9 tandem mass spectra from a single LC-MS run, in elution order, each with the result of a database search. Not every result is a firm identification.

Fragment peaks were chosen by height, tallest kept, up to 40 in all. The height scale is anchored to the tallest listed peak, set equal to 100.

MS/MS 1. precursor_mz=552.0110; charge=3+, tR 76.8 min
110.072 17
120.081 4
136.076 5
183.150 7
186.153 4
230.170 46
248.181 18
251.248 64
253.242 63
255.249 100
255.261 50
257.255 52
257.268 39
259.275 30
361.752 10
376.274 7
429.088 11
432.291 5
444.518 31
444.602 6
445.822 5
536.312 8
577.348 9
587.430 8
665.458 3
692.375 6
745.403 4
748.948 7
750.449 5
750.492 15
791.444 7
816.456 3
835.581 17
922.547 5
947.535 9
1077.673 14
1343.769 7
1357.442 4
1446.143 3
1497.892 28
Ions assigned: 376.274 [y1] | 577.348 [y3] | 692.375 [y4] | 791.444 [y5] | 587.430 [b1] | 750.492 [b2] | 432.291 [b3^2] | 1077.673 [b5] | 835.581 [a3] | 136.076 [imm. Y] | 230.170 [cleaved tag]
Leading candidate: (+229.16)-K(+229.16)YLVDSNK(+229.16)
Confidence: 0.90
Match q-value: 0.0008 | Neutral mass: 1653.011 Da

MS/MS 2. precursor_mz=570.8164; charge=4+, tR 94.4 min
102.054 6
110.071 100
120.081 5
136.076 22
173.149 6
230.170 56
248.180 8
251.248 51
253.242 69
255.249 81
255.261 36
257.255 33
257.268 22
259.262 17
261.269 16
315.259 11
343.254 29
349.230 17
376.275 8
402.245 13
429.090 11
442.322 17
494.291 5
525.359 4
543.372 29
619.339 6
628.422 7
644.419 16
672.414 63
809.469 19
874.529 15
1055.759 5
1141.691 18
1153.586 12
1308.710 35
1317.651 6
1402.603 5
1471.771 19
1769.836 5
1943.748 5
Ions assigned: 402.245 [y3] | 874.529 [y5] | 619.339 [y8^2] | 1308.710 [y9] | 1471.771 [y10] | 343.254 [b1] | 442.322 [b2] | 543.372 [b3] | 672.414 [b4] | 809.469 [b5] | 525.359 [b3-H2O] | 315.259 [a1] | 644.419 [a4] | 102.054 [imm. E] | 110.071 [imm. H] | 120.081 [imm. F] | 136.076 [imm. Y] | 230.170 [cleaved tag]
Leading candidate: (+229.16)-IVTEHYATFDK(+229.16)DNIR
Confidence: 0.99
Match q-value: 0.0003 | Protein match: Cytochrome P450 1A (A0A3Q2CQH2) | Species: Cyprinodon variegatus | Neutral mass: 2279.236 Da

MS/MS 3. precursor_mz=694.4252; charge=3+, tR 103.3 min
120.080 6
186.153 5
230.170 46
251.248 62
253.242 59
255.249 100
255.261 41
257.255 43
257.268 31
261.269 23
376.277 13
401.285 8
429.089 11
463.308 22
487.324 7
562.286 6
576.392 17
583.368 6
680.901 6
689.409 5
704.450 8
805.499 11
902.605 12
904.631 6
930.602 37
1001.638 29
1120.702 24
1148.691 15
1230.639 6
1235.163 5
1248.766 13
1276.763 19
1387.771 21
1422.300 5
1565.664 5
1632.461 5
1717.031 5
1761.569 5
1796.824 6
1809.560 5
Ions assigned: 376.277 [y1] | 463.308 [y2] | 576.392 [y3] | 704.450 [y4] | 805.499 [y5] | 401.285 [b3^2] | 930.602 [b4] | 1001.638 [b5] | 1276.763 [b7] | 689.409 [b8^2] | 680.901 [b8-NH3^2] | 902.605 [a4] | 1248.766 [a7] | 120.080 [imm. F] | 230.170 [cleaved tag]
Leading candidate: (+229.16)-TK(+229.16)IEAFQTQISK(+229.16)
Confidence: 0.99
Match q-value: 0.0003 | Neutral mass: 2080.254 Da

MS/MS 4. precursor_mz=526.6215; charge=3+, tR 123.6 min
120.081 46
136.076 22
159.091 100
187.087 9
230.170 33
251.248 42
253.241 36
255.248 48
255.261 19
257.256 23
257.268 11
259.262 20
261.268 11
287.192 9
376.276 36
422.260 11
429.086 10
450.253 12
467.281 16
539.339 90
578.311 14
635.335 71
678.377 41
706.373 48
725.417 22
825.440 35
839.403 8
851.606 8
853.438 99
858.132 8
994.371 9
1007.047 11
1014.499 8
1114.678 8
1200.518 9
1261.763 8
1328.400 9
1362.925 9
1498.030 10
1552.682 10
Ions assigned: 376.276 [y1] | 539.339 [y2] | 725.417 [y3] | 287.192 [b1] | 450.253 [b2] | 578.311 [b3] | 635.335 [b4] | 706.373 [b5] | 853.438 [b6] | 422.260 [a2] | 678.377 [a5] | 825.440 [a6] | 120.081 [imm. F] | 136.076 [imm. Y] | 159.091 [imm. W] | 230.170 [cleaved tag]
Leading candidate: (+229.16)-GYQGAFWYK(+229.16)
Confidence: 0.99
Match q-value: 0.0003 | Protein match: Microfibril associated protein 4 (A0A3Q2CUR8) | Species: Cyprinodon variegatus | Neutral mass: 1576.843 Da

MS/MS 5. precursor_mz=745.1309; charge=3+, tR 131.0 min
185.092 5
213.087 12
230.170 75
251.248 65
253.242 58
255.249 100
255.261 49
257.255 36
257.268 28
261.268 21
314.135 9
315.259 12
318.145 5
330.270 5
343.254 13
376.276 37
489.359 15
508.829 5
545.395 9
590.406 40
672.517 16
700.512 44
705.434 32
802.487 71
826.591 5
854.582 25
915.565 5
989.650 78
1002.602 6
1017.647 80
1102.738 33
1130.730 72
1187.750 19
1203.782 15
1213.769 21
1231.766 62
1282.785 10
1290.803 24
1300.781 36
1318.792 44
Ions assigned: 376.276 [y1] | 489.359 [y2] | 590.406 [y3] | 705.434 [y4] | 802.487 [y5] | 915.565 [y6] | 1002.602 [y7] | 343.254 [b1] | 700.512 [b2] | 854.582 [b4] | 1017.647 [b5] | 1130.730 [b6] | 1231.766 [b7] | 1213.769 [b7-H2O] | 315.259 [a1] | 672.517 [a2] | 826.591 [a4] | 989.650 [a5] | 1102.738 [a6] | 1203.782 [a7] | 185.092 [int(PD-CO)] | 213.087 [int(PD)] | 314.135 [int(PDT)] | 318.145 [int(PGY)] | 230.170 [cleaved tag]
Leading candidate: (+229.16)-IK(+229.16)PGYLTSLPDTLK(+229.16)
Confidence: 0.99
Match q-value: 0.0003 | Protein match: glutathione transferase (A0A3Q2D4A8) | Species: Cyprinodon variegatus | Neutral mass: 2232.371 Da

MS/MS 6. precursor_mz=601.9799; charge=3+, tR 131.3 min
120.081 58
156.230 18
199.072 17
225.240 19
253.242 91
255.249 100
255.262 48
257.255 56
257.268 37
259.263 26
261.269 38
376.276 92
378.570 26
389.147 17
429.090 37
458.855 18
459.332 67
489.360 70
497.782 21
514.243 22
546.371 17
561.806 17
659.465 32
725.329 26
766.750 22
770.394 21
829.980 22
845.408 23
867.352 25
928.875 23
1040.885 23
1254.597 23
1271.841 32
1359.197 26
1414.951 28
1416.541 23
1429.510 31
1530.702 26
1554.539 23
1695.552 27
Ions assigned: 376.276 [y1] | 489.360 [y2] | 659.465 [y4] | 867.352 [b5] | 120.081 [imm. F]
Leading candidate: (+229.16)-NC(+57.02)M(+15.99)SEFMGLIK(+229.16)
Confidence: 0.90
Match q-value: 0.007 | Protein match: Homogentisate 1,2-dioxygenase (A0A3Q2CKA6) | Species: Cyprinodon variegatus | Neutral mass: 1802.918 Da

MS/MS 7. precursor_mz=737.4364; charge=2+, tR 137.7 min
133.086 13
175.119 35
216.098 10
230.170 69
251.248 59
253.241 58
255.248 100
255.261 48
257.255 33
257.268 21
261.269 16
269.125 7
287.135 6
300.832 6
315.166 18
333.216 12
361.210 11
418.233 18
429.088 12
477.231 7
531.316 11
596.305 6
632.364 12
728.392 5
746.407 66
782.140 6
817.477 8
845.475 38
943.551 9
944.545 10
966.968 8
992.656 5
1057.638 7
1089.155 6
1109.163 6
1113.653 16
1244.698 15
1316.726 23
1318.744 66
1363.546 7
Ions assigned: 175.119 [y1] | 943.551 [y8] | 1113.653 [y10] | 361.210 [b1] | 418.233 [b2] | 531.316 [b3] | 632.364 [b4] | 746.407 [b5] | 845.475 [b6] | 944.545 [b7] | 1057.638 [b8] | 287.135 [y2-NH3] | 728.392 [b5-H2O] | 333.216 [a1] | 817.477 [a6] | 315.166 [int(TNV)] | 230.170 [cleaved tag]
Leading candidate: (+229.16)-MGLTNVVLLER
Confidence: 0.99
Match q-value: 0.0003 | Neutral mass: 1472.858 Da

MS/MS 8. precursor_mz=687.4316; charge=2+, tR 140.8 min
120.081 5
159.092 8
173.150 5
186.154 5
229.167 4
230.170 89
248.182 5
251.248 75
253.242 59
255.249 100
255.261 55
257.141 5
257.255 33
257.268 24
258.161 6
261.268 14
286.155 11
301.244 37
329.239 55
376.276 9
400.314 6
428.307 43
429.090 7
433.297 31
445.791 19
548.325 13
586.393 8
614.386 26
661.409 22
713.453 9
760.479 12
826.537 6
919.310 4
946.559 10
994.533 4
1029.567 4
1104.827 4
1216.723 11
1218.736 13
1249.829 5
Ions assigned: 376.276 [y1] | 433.297 [y2] | 548.325 [y3] | 661.409 [y4] | 760.479 [y5] | 946.559 [y6] | 329.239 [b1] | 428.307 [b2] | 614.386 [b3] | 713.453 [b4] | 826.537 [b5] | 301.244 [a1] | 400.314 [a2] | 586.393 [a3] | 159.092 [imm. W] | 230.170 [cleaved tag]
Leading candidate: (+229.16)-VVWVLDGK(+229.16)
Confidence: 0.99
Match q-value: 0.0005 | Neutral mass: 1372.849 Da

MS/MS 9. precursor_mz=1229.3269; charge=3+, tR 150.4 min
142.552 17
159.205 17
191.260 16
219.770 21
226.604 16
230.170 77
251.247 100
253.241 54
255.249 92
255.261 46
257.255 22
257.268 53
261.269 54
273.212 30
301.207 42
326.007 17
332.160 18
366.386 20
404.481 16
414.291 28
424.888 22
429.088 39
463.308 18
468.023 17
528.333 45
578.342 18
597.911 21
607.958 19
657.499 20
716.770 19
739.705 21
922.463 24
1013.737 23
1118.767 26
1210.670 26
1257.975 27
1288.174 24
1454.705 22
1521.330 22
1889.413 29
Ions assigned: 463.308 [y2] | 1210.670 [y9] | 301.207 [b1] | 414.291 [b2] | 528.333 [b3] | 273.212 [a1] | 230.170 [cleaved tag]
Leading candidate: (+229.16)-AINPENGFFGVAPGTSDK(+229.16)TNPYAMATISK(+229.16)
Confidence: 0.60
Neutral mass: 3684.959 Da

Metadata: The sample under study is from Cyprinodon variegatus. The study asks how the synthetic estrogen ethinyl estradiol changes the liver proteome of adult male sheepshead minnow. Fish were exposed to 100 ng/L ethinyl estradiol or a DMSO solvent control for 7 days. Five pools per treatment, each of three fish, were labelled in one TMT10-plex set and split into 8 fractions. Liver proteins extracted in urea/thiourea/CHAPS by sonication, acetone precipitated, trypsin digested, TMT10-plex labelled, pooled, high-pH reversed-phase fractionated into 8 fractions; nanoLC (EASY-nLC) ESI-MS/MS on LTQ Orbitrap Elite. The sample: run type: fraction series; material: liver; sex: male; TMT mix: 5 ethinyl estradiol 100 ng/L pools and 5 solvent control (DMSO) pools; time: 7 days exposure. Protease used: trypsin. Acquisition instrument: LTQ Orbitrap Elite.